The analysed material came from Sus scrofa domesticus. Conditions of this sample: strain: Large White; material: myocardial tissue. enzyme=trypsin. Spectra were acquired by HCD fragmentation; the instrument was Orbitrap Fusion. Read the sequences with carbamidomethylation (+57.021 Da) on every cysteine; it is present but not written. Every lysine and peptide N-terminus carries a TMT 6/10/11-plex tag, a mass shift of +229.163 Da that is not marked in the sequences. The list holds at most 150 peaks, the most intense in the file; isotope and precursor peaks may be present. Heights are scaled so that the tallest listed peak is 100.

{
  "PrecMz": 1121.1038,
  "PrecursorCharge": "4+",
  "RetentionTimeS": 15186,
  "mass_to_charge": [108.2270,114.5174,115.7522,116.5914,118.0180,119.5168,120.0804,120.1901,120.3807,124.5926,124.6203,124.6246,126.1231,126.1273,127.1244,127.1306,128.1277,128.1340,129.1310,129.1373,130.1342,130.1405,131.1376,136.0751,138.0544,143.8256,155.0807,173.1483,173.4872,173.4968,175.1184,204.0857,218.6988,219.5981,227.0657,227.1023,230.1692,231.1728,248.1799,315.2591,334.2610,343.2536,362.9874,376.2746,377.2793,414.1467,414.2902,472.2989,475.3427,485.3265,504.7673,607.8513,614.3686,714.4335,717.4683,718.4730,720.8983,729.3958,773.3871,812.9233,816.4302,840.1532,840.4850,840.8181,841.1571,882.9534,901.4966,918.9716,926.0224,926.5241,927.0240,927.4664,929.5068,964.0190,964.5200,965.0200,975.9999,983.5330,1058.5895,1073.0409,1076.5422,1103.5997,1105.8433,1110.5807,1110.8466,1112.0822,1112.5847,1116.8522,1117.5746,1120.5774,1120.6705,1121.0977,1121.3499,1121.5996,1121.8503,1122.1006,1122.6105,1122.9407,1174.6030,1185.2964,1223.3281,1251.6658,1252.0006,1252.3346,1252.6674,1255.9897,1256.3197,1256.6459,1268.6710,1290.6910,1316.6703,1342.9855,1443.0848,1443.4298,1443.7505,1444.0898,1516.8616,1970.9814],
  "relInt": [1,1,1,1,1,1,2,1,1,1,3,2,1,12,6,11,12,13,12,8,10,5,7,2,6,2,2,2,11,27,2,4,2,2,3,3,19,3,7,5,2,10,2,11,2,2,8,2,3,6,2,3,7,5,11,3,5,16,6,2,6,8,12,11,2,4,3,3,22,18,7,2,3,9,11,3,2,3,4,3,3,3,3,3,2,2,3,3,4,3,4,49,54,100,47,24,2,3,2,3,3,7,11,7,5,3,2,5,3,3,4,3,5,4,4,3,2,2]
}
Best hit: IAAEN(+0.98)SIGMGPFVETTDALVIRDPITVPERPEDLEVK [0.99]
Mods: deamidation on N5
Chemical formula: C193[13C]8H328N46[15N]2O64S
Calculated mass: 4480.3817 Da
Precursor error: +1.0 ppm
Matched intensity: 70%
Neutral mass: 4480.386 Da
Fragment matches:
120.0804 F immonium
126.1231 tag reporter
126.1273 tag reporter
127.1244 tag reporter
127.1306 tag reporter
128.1277 tag reporter
128.1340 tag reporter
129.1310 tag reporter
129.1373 tag reporter
130.1342 tag reporter
130.1405 tag reporter
131.1376 tag reporter
155.0807 int GP
227.1023 int PE
230.1692 tag ion
231.1728 tag ion+i
315.2591 a1
343.2536 b1
376.2746 y1
377.2793 y1+i
414.2902 b2
475.3427 y2
485.3265 b3
607.8513 y8(2+)
614.3686 b4
717.4683 y4
718.4730 y4+i
720.8983 y10(2+)
729.3958 b5
816.4302 b6
840.1532 y20(3+)
840.4850 y20(3+)+i
840.8181 y20(3+)+2i
841.1571 y20(3+)+3i
926.0224 y14(2+)
926.5241 y14(2+)+i
927.0240 y14(2+)+2i
929.5068 b7
983.5330 y15(2+)
1058.5895 y7
1116.8522 precursor-NH3(4+)
1117.5746 b9
1121.0977 precursor(4+)
1121.3499 precursor(4+)+i
1121.5996 precursor(4+)+2i
1121.8503 precursor(4+)+3i
1174.6030 b10
1251.6658 y32(3+)
1252.0006 y32(3+)+i
1252.3346 y32(3+)+2i
1252.6674 y32(3+)+3i